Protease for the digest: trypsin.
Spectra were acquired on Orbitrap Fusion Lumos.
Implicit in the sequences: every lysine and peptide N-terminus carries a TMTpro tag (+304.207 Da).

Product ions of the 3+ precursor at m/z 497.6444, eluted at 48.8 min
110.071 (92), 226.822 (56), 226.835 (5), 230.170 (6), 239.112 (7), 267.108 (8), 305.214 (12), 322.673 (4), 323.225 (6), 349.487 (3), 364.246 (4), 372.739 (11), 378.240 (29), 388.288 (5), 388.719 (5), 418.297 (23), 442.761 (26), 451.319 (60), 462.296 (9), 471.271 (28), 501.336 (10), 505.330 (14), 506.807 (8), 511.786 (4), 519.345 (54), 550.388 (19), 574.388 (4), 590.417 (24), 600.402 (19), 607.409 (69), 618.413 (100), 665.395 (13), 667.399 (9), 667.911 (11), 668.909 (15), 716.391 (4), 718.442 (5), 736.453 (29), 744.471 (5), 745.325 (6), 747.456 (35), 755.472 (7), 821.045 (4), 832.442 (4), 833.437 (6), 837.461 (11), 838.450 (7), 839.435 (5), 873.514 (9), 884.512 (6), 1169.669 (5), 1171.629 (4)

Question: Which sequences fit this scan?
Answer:
#1 LTVHEGVK, 0.99

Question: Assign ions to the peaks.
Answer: 110.071 is Imm-H, 239.112 is internal HE-CO, 267.108 is internal HE, 305.214 is tag ion, 378.240 is b_4++, 418.297 is b_1, 442.761 is b_5++, 451.319 is y_1, 471.271 is b_6++, 501.336 is b_2-H2O, 519.345 is b_2, 550.388 is y_2, 590.417 is a_3, 600.402 is b_3-H2O, 607.409 is y_3, 618.413 is b_3, 718.442 is y_4-H2O, 736.453 is y_4, 755.472 is b_4, 873.514 is y_5, 884.512 is b_5

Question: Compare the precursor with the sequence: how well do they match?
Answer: 0.0 ppm, based on a calculated m/z of 497.6444.

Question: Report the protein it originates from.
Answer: Lysine--tRNA ligase (lysS, Q6MKP9), residues 329 to 336.

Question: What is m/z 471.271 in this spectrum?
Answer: The peak at m/z 471.271 is b_6++: the first 6 residues (LTVHEG), charge 2+.

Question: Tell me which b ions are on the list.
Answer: b1, b2, b3, b4, b5 and b6.